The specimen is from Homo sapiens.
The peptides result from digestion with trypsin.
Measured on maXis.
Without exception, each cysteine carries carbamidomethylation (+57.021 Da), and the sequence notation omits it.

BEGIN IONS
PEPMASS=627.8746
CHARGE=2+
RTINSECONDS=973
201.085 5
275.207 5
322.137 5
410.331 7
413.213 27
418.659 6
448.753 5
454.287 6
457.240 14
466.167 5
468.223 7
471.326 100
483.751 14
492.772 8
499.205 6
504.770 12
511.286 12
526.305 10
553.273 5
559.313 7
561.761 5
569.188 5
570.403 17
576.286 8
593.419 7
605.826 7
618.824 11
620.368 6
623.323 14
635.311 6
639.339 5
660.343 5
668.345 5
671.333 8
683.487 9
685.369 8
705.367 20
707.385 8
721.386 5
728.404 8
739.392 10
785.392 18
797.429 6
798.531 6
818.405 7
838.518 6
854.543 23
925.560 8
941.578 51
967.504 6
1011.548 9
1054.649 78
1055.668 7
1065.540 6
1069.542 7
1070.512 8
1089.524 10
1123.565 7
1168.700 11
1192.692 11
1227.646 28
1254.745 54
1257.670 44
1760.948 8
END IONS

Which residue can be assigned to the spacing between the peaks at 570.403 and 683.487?
They sit 113.084 apart, and that matches leucine or isoleucine (L/I) (residue mass 113.084).

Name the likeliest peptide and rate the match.
AELSGNLVPVKK, probability 99%

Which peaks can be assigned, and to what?
201.085 = b2 | 275.207 = y2 | 471.326 = y4 | 570.403 = y5 | 683.487 = y6 | 854.543 = y8 | 941.578 = y9 | 1054.649 = y10 | 1254.745 = parent